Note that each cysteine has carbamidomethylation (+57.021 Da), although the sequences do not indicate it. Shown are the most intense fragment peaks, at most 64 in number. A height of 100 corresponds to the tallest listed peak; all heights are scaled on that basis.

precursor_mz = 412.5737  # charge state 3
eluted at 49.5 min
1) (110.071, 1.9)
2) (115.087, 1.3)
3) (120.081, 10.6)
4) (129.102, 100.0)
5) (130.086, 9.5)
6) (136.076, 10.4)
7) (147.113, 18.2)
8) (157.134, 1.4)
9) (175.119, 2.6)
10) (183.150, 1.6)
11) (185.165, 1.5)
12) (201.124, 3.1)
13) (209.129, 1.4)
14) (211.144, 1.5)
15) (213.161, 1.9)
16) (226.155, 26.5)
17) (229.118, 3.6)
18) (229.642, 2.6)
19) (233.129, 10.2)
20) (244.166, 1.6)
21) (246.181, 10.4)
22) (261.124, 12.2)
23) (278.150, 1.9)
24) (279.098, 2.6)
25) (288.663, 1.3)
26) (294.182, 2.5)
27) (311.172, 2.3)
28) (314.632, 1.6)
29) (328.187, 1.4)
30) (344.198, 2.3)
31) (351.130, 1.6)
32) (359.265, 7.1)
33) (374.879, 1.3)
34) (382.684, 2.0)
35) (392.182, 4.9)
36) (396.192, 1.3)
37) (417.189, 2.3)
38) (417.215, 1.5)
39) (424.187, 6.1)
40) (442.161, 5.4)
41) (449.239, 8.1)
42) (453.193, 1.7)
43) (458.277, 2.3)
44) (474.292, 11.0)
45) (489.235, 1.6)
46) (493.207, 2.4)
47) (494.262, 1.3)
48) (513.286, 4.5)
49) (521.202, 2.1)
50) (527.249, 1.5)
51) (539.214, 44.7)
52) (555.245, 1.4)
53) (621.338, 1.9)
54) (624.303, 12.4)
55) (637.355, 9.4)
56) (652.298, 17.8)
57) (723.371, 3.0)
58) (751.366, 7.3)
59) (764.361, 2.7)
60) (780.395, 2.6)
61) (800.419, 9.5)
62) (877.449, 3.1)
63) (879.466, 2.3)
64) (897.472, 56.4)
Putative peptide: LPKPYYDIVK
Confidence: very strong
Modified residues: none
Elemental formula: C61H94N12O15
Calculated mass: 1234.6962 Da
Share of listed intensity explained: 72%
Bonds covered: 9 of 9
Source protein: Inactive serine/threonine-protein kinase TEX14 (TEX14, Q8IWB6)
Position in protein: 480-489
Species: Homo sapiens
Residues the ladder does not order: none
Assigned peaks: 129.10 y1-H2O | 130.09 y1-NH3 | 136.08 immonium Y | 147.11 y1 | 183.15 a2 | 211.14 b2 | 246.18 y2 | 328.19 DIV internal | 359.27 y3 | 374.88 y9 3+ | 392.18 YDI internal | 424.19 PYY internal | 442.16 YYD internal | 449.24 y7 2+ | 474.29 y4 | 513.29 y8 2+ | 539.21 PYYD internal | 555.25 YYDI internal | 637.36 y5 | 652.30 PYYDI internal | 751.37 PYYDIV internal | 764.36 PKPYYD internal | 800.42 y6 | 877.45 b7 | 879.47 y7-H2O | 897.47 y7

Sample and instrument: Derived from Homo sapiens. The peptides come from proteins digested with trypsin. Precursor fragmentation: HCD.